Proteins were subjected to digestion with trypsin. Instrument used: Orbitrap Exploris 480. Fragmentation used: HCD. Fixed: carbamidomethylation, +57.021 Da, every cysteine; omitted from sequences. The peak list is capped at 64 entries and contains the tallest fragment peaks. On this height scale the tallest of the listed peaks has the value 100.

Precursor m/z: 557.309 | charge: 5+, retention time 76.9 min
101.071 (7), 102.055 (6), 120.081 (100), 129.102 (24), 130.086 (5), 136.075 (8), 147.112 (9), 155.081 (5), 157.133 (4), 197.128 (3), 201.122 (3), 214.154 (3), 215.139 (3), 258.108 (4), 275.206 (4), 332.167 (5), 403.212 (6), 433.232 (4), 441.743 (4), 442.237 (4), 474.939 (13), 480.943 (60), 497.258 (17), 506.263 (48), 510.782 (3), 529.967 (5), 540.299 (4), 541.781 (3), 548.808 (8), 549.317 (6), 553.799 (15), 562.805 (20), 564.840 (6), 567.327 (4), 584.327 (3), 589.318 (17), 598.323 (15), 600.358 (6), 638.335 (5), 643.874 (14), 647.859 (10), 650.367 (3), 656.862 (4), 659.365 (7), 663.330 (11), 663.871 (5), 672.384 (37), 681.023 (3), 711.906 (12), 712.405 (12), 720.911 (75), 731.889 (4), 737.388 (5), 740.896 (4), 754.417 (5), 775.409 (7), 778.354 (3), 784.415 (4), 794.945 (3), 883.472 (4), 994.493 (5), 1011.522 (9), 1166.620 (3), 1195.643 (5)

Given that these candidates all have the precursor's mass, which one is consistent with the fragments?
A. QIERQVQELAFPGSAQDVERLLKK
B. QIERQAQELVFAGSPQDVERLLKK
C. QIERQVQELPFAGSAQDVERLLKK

A fits best.

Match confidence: 0.99
Ions assigned: a1 (101.071); E immonium (102.055); F immonium (120.081); y1-H2O (129.102); y1-NH3 (130.086); y1 (147.112); int. PG (155.081); a2 (214.154); int. QE (258.108); y2 (275.206); b7-NH3^2+ (433.232); b7^2+ (441.743); y13^3+ (480.943); b8-H2O^2+ (497.258); b8^2+ (506.263); y14^3+ (529.967); b9-H2O^2+ (553.799); b9^2+ (562.805); y9^2+ (564.840); b10-H2O^2+ (589.318); b10^2+ (598.323); y10^2+ (600.358); y11^2+ (643.874); y12-NH3^2+ (663.871); y12^2+ (672.384); y13-H2O^2+ (711.906); y13-H2O^2+ M+1 (712.405); y13^2+ (720.911); b6-NH3 (737.388); b6 (754.417); b8-NH3 (994.493); b8 (1011.522); b10 (1195.643)